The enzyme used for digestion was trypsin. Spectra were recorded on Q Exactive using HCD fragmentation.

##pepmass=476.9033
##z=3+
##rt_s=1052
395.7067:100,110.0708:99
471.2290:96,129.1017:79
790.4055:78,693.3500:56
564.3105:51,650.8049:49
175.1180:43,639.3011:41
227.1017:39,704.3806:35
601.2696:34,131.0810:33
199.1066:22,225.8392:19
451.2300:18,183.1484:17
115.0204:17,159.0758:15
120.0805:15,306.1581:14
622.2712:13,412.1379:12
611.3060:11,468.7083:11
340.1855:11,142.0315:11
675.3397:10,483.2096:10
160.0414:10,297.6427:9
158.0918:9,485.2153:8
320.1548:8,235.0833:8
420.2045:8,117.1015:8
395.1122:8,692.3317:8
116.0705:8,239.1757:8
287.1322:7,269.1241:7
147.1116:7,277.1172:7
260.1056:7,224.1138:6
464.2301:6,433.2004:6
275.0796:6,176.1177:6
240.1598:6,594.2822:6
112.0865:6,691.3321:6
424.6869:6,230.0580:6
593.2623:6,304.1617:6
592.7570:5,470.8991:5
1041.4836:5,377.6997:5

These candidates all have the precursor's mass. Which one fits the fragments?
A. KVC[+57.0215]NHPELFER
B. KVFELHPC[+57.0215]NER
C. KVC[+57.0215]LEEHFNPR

Answer: A
Ion matches (b and y): 13 for A, 4 for B and 3 for C.

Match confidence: confident, 99%
Identified fragments: 175.1180 [y1]; 304.1617 [y2]; 451.2300 [y3]; 564.3105 [y4]; 693.3500 [y5]; 790.4055 [y6]; 395.7067 [y6 2+]; 464.2301 [y7 2+]; 601.2696 [y9 2+]; 650.8049 [y10 2+]; 639.3011 [b5]; 320.1548 [b5 2+]; 433.2004 [b7 2+]; 158.0918 [y1-NH3]; 287.1322 [y2-NH3]; 675.3397 [y5-H2O]; 592.7570 [y9-NH3 2+]; 485.2153 [b4-NH3]; 622.2712 [b5-NH3]; 424.6869 [b7-NH3 2+]; 611.3060 [a5]; 470.8991 [precursor-H2O 3+]; 471.2290 [precursor-NH3 3+]; 199.1066 [int(PE-CO)]; 227.1017 [int(PE)]; 260.1056 [int(VC[+57.0215])]; 275.0796 [int(C[+57.0215]N)]; 277.1172 [int(FE)]; 340.1855 [int(PEL)]; 412.1379 [int(C[+57.0215]NH)]; 110.0708 [H immonium]; 112.0865 [R-NH3 immonium]; 120.0805 [F immonium]; 593.2623 [y9-NH3 2+ isotope]